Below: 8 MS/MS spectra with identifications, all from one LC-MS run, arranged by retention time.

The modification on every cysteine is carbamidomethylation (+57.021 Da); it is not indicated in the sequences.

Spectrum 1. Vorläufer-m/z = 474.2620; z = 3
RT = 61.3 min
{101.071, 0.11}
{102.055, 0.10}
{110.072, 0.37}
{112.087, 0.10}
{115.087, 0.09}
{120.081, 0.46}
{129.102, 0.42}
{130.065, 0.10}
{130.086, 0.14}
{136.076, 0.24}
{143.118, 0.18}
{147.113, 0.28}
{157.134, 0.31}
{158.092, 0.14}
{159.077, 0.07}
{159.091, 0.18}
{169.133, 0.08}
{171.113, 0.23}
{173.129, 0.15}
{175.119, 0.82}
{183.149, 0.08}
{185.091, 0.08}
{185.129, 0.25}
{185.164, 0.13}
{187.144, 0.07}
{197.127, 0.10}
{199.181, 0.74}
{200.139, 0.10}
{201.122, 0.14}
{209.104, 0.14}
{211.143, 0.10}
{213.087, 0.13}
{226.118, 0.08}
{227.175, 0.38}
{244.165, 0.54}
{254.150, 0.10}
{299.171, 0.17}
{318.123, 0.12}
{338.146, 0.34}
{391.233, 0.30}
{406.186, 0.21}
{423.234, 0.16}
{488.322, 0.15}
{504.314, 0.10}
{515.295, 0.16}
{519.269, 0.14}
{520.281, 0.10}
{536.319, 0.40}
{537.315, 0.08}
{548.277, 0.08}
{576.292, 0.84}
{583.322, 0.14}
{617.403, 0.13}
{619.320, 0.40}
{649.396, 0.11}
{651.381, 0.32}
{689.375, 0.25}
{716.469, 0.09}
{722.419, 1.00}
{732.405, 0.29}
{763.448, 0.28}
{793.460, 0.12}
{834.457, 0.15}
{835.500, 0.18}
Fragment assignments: y1 +R (175.119) | y3 +AC (406.186) | y4 +L (519.269) | y5 +G (576.292) | y6 +I (689.375) | b2 +AH (209.104) | b3 +E (338.146) | b5 +PI (548.277) | b6 +A (619.320) | b7 +I (732.405) | y1-NH3 (158.092) | y2-NH3 (318.123) | imm. E (102.055) | imm. H (110.072) | imm. R-NH3 (112.087)
ID: AHEPIAIIGLACR
Probability: 0.99
Mods: only the fixed ones
Observed mass: 1419.764 Da
Order taken from the database: A1-H2, P4-I5, A11-C12
Probably mixed in: LANILFTR, charge 2, m/z 474.29; its peaks: b2 (185.129) | b3 (299.171) | y3 (423.234) | y4 (536.319) | y6 (763.448)

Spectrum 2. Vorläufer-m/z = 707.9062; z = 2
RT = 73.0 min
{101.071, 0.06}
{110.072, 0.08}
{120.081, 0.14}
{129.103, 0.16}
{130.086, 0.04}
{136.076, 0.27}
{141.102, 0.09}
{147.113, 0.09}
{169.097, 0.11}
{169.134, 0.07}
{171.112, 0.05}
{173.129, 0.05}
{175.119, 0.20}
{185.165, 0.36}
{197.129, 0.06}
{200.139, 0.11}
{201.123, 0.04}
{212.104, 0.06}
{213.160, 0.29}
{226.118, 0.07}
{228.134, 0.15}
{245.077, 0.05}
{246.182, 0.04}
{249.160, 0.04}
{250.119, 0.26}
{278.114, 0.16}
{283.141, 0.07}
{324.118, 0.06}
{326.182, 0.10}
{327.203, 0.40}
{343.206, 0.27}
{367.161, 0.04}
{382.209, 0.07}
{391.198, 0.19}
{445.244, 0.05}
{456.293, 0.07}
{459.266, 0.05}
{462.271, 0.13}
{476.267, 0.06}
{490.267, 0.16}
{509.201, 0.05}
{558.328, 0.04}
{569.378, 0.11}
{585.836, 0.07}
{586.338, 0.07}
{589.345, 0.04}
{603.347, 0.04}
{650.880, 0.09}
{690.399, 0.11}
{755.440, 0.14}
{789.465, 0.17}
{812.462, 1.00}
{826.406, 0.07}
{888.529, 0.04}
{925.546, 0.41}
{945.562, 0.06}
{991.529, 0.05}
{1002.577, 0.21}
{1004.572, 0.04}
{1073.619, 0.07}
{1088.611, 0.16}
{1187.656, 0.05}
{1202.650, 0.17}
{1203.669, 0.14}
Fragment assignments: y1 +R (175.119) | y3 +PA (343.206) | y4 +L (456.293) | y5 +L (569.378) | y7 +GE (755.440) | y8 +G (812.462) | y9 +I (925.546) | y10 +Y (1088.611) | y11 +N (1202.650) | b2 +VL (213.160) | b3 +N (327.203) | b4 +Y (490.267) | b5 +I (603.347) | y3-NH3 (326.182) | a2 (185.165) | a4 (462.271) | int. PA-CO (141.102) | int. PA (169.097) | int. IG (171.112) | int. LN-CO (200.139) | int. LN (228.134) | int. NY-CO (250.119) | int. NY (278.114) | int. LNY (391.198) | imm. Y (136.076)
ID: VLNYIGGELLPAR
Probability: 0.99
Mods: none
Observed mass: 1413.798 Da
Order taken from the database: V1-L2, G7-E8, P11-A12
Probably mixed in: EDPAGGVVTLGMLR, charge 2, m/z 707.87; its peaks: b2 (245.077) | y4 (476.267) | y5 (589.345) | y6 (690.399) | y7 (789.465) | y8 (888.529) | y10 (1002.577) | y11 (1073.619)

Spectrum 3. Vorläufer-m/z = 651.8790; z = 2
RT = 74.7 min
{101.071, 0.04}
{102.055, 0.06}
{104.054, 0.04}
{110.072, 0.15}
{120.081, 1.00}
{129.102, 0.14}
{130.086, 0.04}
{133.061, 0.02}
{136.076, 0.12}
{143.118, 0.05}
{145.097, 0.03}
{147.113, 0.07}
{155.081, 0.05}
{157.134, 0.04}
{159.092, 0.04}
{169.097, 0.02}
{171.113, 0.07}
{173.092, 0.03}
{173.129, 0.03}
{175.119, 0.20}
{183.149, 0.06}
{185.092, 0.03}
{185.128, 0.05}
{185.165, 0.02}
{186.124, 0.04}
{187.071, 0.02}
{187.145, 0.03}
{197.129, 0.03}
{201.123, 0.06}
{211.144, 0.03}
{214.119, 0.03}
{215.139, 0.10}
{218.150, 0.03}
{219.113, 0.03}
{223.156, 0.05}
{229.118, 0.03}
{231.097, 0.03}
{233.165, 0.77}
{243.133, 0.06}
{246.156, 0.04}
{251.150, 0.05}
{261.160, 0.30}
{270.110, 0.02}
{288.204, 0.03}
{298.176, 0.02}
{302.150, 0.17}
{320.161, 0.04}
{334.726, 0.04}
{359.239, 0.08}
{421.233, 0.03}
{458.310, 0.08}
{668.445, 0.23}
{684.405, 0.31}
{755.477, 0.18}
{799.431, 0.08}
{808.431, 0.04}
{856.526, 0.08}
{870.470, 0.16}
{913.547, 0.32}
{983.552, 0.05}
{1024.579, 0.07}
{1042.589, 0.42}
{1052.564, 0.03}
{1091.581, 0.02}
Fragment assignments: y1 +R (175.119) | y2 +L (288.204) | y3 +A (359.239) | y4 +V (458.310) | y6 +PL (668.445) | y6^2 (334.726) | y7 +S (755.477) | y8 +T (856.526) | y9 +G (913.547) | y10 +E (1042.589) | b2 +FL (261.160) | y10-H2O (1024.579) | a2 (233.165) | int. VA-CO (143.118) | int. AL-CO (157.134) | int. VA (171.113) | int. PL-CO (183.149) | int. SP (185.092) | int. AL (185.128) | int. EG (187.071) | int. PL (211.144) | int. LE-CO (215.139) | int. LE (243.133) | int. SPL (298.176) | imm. E (102.055) | imm. F (120.081)
ID: FLEGTSPLVALR
Probability: 0.90
Mods: none
Observed mass: 1301.743 Da
Order taken from the database: F1-L2, P7-L8
Probably mixed in: ATFIADPEGIIR, charge 2, m/z 651.86; its peaks: b2 (173.092) | b3 (320.161) | y6 (684.405) | y7 (799.431) | y8 (870.470) | y9 (983.552)

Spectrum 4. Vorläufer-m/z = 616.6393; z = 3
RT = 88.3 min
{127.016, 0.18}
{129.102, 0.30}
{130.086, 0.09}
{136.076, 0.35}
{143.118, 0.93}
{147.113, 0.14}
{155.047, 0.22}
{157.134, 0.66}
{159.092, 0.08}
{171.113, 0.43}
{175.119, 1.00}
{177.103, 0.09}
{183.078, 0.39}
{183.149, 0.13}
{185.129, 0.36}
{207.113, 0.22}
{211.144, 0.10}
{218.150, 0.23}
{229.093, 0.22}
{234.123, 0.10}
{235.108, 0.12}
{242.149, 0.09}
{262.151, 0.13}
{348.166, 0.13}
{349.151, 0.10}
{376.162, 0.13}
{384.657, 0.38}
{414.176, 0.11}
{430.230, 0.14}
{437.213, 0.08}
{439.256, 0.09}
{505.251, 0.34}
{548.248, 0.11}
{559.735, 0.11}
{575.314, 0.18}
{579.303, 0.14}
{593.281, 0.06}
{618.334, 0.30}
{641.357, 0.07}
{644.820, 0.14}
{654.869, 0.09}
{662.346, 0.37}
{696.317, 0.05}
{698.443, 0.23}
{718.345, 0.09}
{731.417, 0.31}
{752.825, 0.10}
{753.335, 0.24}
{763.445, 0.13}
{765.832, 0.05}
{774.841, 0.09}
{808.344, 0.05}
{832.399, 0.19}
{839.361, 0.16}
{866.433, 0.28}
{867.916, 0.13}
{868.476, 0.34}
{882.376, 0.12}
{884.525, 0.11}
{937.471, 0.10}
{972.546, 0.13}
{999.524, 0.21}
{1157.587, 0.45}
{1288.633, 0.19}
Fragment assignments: y1 +R (175.119) | y2 +S (262.151) | y4 +GW (505.251) | y5 +L (618.334) | y6 +L (731.417) | y7 +H (868.476) | y8 +M (999.524) | y10 +GT (1157.587) | y10^2 (579.303) | y11 +M (1288.633) | y11^2 (644.820) | y12^2 +F (718.345) | y15^2 +GGN (832.399) | y16^2 +A (867.916) | b2 +LA (185.129) | b3 +G (242.149) | a2 (157.134) | int. GGN (229.093) | int. GGNF (376.162) | imm. W (159.092)
ID: LAGGNFMGTMHLLGWSR
Probability: 0.99
Mods: none
Observed mass: 1846.896 Da
Order taken from the database: G4-N5, G8-T9, G14-W15
Probably mixed in: IGAVHSVVFAGFSSEALR, charge 3, m/z 616.33; its peaks: b2 (171.113) | y5 (575.314) | y6 (662.346) | b8 (763.445) | y8 (866.433) | y9 (937.471)

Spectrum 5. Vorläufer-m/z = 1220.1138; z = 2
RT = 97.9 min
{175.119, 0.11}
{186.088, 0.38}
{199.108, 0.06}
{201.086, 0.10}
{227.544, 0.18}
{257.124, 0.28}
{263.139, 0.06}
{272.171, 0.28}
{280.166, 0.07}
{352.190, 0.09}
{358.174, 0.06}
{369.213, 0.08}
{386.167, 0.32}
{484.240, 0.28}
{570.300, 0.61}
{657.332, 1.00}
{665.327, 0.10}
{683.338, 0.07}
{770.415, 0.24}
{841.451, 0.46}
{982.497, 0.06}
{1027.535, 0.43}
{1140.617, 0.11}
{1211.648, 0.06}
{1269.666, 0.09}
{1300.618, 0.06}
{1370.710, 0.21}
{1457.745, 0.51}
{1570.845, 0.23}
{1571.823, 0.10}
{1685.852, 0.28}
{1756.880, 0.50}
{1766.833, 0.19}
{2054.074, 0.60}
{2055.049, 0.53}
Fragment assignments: y1 +R (175.119) | y2 +P (272.171) | y5 +PSN (570.300) | y6 +S (657.332) | y7 +I (770.415) | y8 +A (841.451) | y9 +W (1027.535) | y10 +L (1140.617) | y11 +E (1269.666) | y12 +T (1370.710) | y13 +S (1457.745) | y15 +DI (1685.852) | y16 +A (1756.880) | y19 +PTV (2054.074) | b2 +NA (186.088) | b3 +A (257.124) | b4 +E (386.167) | b7 +PTV (683.338) | b10 +ADI (982.497) | b7-H2O (665.327) | a4 (358.174) | int. PT (199.108) | int. AE (201.086) | int. PTVA (369.213) | int. PTVAD (484.240)
ID: NAAEPTVADISTELWAISPSNPR
Probability: 0.99
Mods: none
Observed mass: 2438.213 Da
Order taken from the database: N1-A2, P5-V7, D9-I10, P19-N21

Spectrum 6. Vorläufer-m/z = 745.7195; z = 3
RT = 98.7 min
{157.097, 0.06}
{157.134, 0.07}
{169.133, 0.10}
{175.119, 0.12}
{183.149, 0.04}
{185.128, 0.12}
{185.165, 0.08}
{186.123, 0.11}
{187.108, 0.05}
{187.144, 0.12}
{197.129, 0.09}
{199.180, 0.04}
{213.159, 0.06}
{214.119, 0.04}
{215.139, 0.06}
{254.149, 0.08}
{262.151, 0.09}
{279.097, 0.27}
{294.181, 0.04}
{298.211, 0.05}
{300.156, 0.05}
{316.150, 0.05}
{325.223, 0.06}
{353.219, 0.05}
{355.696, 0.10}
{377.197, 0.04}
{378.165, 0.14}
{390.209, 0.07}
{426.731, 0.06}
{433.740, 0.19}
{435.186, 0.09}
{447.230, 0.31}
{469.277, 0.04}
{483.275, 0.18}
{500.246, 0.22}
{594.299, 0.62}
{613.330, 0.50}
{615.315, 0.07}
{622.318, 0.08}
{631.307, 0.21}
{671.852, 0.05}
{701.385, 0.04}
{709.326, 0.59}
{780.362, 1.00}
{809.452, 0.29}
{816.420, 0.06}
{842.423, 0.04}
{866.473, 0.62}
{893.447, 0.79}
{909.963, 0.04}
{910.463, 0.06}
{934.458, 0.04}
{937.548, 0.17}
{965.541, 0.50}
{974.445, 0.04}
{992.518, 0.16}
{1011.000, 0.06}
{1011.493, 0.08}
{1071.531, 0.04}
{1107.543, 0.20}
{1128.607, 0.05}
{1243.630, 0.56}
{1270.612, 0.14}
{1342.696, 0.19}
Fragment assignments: y1 +R (175.119) | y2 +S (262.151) | y3 +Q (390.209) | y4 +G (447.230) | y5 +F (594.299) | y6 +D (709.326) | y7 +A (780.362) | y8 +I (893.447) | y9 +V (992.518) | y10 +D (1107.543) | y11 +Y (1270.612) | b4 (500.246) | b5 +I (613.330) | b6^2 +P (355.696) | b7 +V (809.452) | b8 +G (866.473) | b8^2 (433.740) | b9 +V (965.541) | b9^2 (483.275) | b10 +Y (1128.607) | b11 +D (1243.630) | b11^2 (622.318) | b12 +V (1342.696) | b12^2 (671.852) | a9 (937.548) | int. VG (157.097) | int. IA-CO (157.134) | int. PV-CO (169.133) | int. IA (185.128) | int. VI-CO (185.165) | int. PV (197.129) | int. VI (213.159) | int. PVG (254.149) | int. YD (279.097) | int. IAD (300.156) | int. PVGV (353.219) | int. VYD (378.165) | int. GVYD (435.186) | int. PVGVYD (631.307)
ID: VREDIPVGVYDVIADFGQSR
Probability: 0.99
Mods: none
Observed mass: 2234.137 Da
Order taken from the database: V1-D4

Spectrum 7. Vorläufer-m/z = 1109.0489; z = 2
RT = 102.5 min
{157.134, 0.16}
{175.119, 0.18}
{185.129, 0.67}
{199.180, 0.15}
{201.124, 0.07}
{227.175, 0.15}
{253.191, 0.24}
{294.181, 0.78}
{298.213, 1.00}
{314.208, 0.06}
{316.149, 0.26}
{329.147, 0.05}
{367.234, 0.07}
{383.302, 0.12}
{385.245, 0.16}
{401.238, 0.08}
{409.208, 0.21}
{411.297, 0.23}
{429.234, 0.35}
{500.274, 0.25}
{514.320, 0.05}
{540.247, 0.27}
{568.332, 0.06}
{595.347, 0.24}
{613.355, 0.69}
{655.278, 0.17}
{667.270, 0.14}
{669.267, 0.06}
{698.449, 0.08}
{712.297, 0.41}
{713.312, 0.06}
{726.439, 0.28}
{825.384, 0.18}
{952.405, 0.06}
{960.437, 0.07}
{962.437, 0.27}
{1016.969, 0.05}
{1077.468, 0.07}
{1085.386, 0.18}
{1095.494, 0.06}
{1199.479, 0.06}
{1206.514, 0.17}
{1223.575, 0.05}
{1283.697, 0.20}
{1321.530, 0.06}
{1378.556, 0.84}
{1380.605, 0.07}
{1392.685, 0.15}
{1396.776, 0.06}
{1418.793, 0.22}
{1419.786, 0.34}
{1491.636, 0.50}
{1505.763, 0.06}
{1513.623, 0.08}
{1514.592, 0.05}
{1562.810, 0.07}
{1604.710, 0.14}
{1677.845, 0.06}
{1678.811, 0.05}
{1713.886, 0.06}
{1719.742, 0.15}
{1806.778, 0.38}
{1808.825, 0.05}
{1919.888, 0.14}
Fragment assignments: y2 +FK (294.181) | y3 +D (409.208) | y4 +M (540.247) | y5 +D (655.278) | y6 +G (712.297) | y7 +L (825.384) | y8 +H (962.437) | y9 +D (1077.468) | y10 +E (1206.514) | y11 +D (1321.530) | y12 +G (1378.556) | y13 +L (1491.636) | y14 +I (1604.710) | y15 +D (1719.742) | y16 +S (1806.778) | y17 +L (1919.888) | y17^2 (960.437) | y18^2 +I (1016.969) | b2 +IA (185.129) | b3 +I (298.213) | b4 +L (411.297) | b6 +SD (613.355) | b7 +I (726.439) | b13 (1392.685) | b14 +L (1505.763) | b15 +G (1562.810) | b16 +D (1677.845) | b6-H2O (595.347) | a2 (157.134) | a4 (383.302) | a7 (698.449) | int. IL-CO (199.180) | int. LS (201.124) | int. IL (227.175) | int. ILS (314.208) | int. LSD (316.149) | int. AILS (385.245) | int. ILSD (429.234)
ID: IAILSDILGDEDHLGDMDFK
Probability: 0.90
Mods: none
Observed mass: 2216.083 Da
Order taken from the database: I1-A2, F19-K20

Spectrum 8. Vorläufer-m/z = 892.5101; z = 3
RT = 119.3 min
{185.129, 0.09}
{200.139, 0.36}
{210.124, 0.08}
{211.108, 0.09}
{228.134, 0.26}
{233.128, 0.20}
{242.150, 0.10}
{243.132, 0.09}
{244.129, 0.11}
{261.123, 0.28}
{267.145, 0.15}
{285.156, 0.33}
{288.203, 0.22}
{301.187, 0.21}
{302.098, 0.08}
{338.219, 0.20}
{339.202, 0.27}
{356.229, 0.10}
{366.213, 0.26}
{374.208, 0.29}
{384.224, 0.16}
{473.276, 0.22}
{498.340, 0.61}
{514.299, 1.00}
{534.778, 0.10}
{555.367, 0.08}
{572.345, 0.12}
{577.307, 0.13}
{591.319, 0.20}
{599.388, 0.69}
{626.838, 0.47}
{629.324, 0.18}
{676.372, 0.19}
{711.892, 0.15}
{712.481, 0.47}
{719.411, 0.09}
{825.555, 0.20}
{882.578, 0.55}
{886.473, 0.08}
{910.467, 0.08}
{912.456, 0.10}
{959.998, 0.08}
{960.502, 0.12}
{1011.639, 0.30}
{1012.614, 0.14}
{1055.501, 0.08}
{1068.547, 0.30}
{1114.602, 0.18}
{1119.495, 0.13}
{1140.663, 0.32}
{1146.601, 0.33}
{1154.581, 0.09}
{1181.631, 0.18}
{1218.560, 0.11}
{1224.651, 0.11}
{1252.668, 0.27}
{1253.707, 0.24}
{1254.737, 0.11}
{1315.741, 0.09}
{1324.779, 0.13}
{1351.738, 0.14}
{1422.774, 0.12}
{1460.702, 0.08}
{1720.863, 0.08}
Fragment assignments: y2 +LR (288.203) | y4 +PI (498.340) | y5 +T (599.388) | y7 +LI (825.555) | y8 +G (882.578) | y10 +EE (1140.663) | y12 +AL (1324.779) | b8 (912.456) | b10 +VG (1068.547) | b10^2 (534.778) | b11 +I (1181.631) | b11^2 (591.319) | b12 +A (1252.668) | b12^2 (626.838) | b13 +V (1351.738) | b13^2 (676.372) | b14 +A (1422.774) | b14^2 (711.892) | int. IA (185.129) | int. VQ-CO (200.139) | int. VQ (228.134) | int. GIA (242.150) | int. LE (243.132)
ID: VVQFHSVDVGIAVALEEGLITPILR
Probability: 0.95
Alternative assignments: VQVFHSVDVGIAVALEEGLITPILR, 0.05
The order of two neighbouring residues is in doubt.
Mods: none
Observed mass: 2674.508 Da
Order taken from the database: V1-D8, V9-G10, P22-I23, L24-R25

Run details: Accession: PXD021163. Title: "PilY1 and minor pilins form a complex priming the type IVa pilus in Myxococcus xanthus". The origin of the sample is Myxococcus xanthus DK 1622. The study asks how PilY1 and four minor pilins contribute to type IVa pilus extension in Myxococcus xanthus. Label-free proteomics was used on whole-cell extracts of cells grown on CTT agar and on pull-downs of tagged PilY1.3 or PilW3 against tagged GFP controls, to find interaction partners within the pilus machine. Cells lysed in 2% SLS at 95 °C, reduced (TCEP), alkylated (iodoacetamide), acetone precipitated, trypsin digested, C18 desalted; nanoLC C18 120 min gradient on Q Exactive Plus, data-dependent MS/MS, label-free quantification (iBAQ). Sample conditions: strain: DK1622 derivative. Protein cleavage by trypsin.